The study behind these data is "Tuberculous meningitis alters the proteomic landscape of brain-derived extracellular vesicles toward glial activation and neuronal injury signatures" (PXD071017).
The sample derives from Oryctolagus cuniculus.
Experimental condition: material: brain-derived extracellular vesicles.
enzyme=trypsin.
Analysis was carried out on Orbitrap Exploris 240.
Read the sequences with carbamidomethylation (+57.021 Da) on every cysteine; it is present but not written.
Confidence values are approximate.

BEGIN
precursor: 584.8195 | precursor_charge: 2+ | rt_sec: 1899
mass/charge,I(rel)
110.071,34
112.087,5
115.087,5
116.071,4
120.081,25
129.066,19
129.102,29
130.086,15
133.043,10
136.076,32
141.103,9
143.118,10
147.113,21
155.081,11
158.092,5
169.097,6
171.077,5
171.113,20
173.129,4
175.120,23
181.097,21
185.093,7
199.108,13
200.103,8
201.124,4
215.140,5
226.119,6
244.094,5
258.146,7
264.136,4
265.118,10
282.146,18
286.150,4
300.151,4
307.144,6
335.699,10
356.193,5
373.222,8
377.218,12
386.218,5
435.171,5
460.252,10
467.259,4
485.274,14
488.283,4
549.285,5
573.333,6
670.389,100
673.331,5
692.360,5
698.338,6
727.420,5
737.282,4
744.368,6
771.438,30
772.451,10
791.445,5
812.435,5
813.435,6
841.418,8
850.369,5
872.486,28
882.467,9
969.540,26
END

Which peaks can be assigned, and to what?
y1 +R at 175.120 | y3 +PT at 373.222 | y4 +S at 460.252 | y5 +L at 573.333 | y6 +P at 670.389 | y6(2+) at 335.699 | y7 +T at 771.438 | y7(2+) at 386.218 | y8 +T at 872.486 | y9 +P at 969.540 | y9(2+) at 485.274 | b2 +AG at 129.066 | b3 +A at 200.103 | y1-NH3 at 158.092 | y3-NH3 at 356.193 | y7-H2O(2+) at 377.218 | int AP-CO at 141.103 | int AP at 169.097 | int PT-CO at 171.113 | int LS-CO at 173.129 | int PT-H2O at 181.097 | int SP at 185.093 | int PT at 199.108 | int LS at 201.124 | int GAP at 226.119 | immonium R-NH3 at 112.087

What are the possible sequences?
AGAPTTPLSPTR, very strong, 99%

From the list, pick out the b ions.
b2 and b3.

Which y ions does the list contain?
y1, y3, y4, y5, y6, y7, y8 and y9.

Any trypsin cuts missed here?
Missed sites: 0.

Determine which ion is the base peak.
That peak, m/z 670.389, is y6: the last 6 residues (PLSPTR), charge 1+.